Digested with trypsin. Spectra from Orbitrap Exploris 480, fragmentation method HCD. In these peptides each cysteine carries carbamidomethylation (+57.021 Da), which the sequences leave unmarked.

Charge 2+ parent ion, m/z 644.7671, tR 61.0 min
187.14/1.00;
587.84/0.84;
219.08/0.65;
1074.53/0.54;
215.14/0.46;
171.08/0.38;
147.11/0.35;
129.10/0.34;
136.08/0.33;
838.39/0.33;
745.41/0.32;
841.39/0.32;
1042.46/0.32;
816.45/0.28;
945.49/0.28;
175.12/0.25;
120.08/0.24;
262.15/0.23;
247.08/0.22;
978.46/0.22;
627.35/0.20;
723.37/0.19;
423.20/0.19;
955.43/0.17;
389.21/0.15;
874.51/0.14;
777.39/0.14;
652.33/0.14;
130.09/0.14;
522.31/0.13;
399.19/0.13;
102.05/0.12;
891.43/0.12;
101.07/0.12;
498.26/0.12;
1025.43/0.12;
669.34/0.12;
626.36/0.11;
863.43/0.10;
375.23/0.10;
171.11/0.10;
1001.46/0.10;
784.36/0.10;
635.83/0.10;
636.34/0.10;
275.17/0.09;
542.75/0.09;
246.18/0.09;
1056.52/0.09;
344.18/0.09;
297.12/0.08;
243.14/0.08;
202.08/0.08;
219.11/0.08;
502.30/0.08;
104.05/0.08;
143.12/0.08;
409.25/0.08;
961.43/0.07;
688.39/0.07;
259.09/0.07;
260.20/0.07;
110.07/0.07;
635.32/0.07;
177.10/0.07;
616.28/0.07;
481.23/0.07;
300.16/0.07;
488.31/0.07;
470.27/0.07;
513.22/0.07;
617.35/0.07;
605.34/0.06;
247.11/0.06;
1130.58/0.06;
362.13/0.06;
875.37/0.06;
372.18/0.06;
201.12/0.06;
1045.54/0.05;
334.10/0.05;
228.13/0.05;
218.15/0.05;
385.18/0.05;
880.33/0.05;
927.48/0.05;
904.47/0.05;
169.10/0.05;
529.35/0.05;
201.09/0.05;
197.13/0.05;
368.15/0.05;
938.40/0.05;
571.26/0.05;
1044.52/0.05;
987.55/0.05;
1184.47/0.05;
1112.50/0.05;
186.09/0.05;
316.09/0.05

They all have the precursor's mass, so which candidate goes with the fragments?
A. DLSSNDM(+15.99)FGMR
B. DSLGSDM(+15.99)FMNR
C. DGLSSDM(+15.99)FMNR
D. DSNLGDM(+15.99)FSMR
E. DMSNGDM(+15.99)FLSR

E. Match counts for b and y ions: 1 for A, 1 for B, 1 for C, 1 for D and 11 for E.

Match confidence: 0.99
Peak identities:
- 104.05: imm. M
- 120.08: imm. F
- 175.12: y1
- 219.08: a2
- 247.08: b2
- 262.15: y2
- 316.09: b3-H2O
- 334.10: b3
- 375.23: y3
- 513.22: y9-NH3++
- 522.31: y4
- 605.34: y5-CH4SO
- 669.34: y5
- 777.39: y7-CH4SO
- 784.36: y6
- 841.39: y7
- 891.43: y8-CH4SO
- 938.40: y8-NH3
- 955.43: y8
- 978.46: y9-CH4SO
- 1025.43: y9-NH3
- 1042.46: y9
Probable co-eluting peptide: TLEEAGAEVELK [z=2] - y1 147.11, b2 215.14, y2 260.20, b3 344.18, y5 617.35, y6 688.39, y7 745.41, y8 816.45, y9 945.49, y10 1074.53